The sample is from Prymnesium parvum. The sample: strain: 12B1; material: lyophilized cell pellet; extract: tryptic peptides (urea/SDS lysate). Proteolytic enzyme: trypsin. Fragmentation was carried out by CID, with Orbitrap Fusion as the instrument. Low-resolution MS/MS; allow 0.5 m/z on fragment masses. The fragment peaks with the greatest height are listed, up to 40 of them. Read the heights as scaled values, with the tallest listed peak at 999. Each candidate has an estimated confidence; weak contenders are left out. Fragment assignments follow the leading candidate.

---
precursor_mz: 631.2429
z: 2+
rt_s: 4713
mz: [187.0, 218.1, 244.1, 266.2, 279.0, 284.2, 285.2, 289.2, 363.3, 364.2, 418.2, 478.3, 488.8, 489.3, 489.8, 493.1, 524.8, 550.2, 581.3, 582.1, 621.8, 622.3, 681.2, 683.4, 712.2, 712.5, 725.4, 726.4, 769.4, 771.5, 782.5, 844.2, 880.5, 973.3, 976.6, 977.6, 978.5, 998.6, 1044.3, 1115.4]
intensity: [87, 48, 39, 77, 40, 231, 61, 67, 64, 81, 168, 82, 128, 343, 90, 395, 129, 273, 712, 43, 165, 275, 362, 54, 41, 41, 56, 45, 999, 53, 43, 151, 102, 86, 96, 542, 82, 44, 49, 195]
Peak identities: 218.1 y2+, 289.2 y3+, 418.2 y4+, 581.3 y5+, 712.2 y6+, 769.4 y7+, 478.3 y9++, 364.2 b3+, 493.1 b4+, 550.2 b5+, 681.2 b6+, 844.2 b7+, 973.3 b8+, 1044.3 b9+, 1115.4 b10+, 880.5 y8-H2O+, 279.0 a2+, 622.3 prec-H2O++
Peptide candidates:
* C(+39.99)YGEGMYEAAK | 70%
Neutral mass: 1260.471 Da